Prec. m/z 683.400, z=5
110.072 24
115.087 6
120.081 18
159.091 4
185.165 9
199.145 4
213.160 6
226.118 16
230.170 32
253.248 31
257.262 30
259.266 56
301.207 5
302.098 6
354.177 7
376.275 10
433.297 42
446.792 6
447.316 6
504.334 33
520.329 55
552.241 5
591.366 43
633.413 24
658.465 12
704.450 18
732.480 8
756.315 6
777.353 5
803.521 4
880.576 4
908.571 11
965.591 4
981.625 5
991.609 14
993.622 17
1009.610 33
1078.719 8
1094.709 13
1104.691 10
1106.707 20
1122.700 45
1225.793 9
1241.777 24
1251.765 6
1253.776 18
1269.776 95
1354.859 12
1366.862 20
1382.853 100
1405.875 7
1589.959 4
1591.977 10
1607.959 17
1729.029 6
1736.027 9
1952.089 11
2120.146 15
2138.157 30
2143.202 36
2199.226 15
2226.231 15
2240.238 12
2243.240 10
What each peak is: 110.072 = imm. H; 120.081 = imm. F; 185.165 = internal LV-CO; 199.145 = internal VV; 213.160 = internal LV; 226.118 = internal PQ; 230.170 = cleaved tag; 302.098 = internal DAD; 354.177 = internal PQQ; 447.316 = y2+; 504.334 = y3+; 591.366 = y4+; 704.450 = y5+; 803.521 = y6+; 880.576 = a4+; 908.571 = b4+; 981.625 = a5+; 991.609 = b5-H2O+; 1009.610 = b5+; 1094.709 = a6+; 1104.691 = b6-H2O+; 1122.700 = b6+; 1241.777 = a7+; 1251.765 = b7-H2O+; 1269.776 = b7+; 1354.859 = a8+; 1382.853 = b8+; 1589.959 = b10-H2O+; 1607.959 = b10+; 1736.027 = b11+; 1952.089 = b13+; 2120.146 = b15-H2O+; 2138.157 = b15+
Matches:
* [TMT6plex]-SK[TMT6plex]PHTIFLPQQTDADFILVVLSGK[TMT6plex]A	0.99
Chemical formula: C150[13C]12H261N34[15N]3O42
Explained intensity: 57%
Backbone bonds with an ion: 14 of 24
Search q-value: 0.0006
Observed mass: 3411.964 Da
Specificity: one end was not made by the enzyme
Order not shown by the fragments: S1-H4, P9-Q10, T12-D13, A14-D15, F16-V19, K24-A25

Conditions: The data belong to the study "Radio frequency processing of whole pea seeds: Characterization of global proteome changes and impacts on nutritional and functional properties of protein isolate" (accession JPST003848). Source organism: Lathyrus oleraceus subsp. oleraceus. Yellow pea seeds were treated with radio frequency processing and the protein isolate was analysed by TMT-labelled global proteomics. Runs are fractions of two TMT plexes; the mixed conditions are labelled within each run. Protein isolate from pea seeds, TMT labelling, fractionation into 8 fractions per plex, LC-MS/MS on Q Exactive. The sample: material: seed protein isolate. For digestion, trypsin was used. Note that the instrument was Q Exactive.